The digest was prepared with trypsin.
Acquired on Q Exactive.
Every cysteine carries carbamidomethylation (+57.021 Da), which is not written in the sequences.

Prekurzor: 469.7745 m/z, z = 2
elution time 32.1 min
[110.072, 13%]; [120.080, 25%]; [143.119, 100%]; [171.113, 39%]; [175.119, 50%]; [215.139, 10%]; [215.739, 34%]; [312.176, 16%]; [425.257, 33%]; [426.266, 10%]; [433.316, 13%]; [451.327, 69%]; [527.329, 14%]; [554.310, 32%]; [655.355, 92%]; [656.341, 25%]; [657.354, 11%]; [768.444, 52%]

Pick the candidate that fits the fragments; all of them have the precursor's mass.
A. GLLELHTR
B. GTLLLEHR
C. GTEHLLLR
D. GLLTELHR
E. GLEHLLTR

Selected: D, GLLTELHR. In terms of matched b and y ions, the counts are 4 for A, 3 for B, 1 for C, 7 for D and 3 for E.

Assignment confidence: 0.99
What each peak is: 110.072: imm. H, 143.119: a2, 171.113: b2, 175.119: y1, 215.139: int. LT, 312.176: y2, 425.257: y3, 554.310: y4, 655.355: y5, 768.444: y6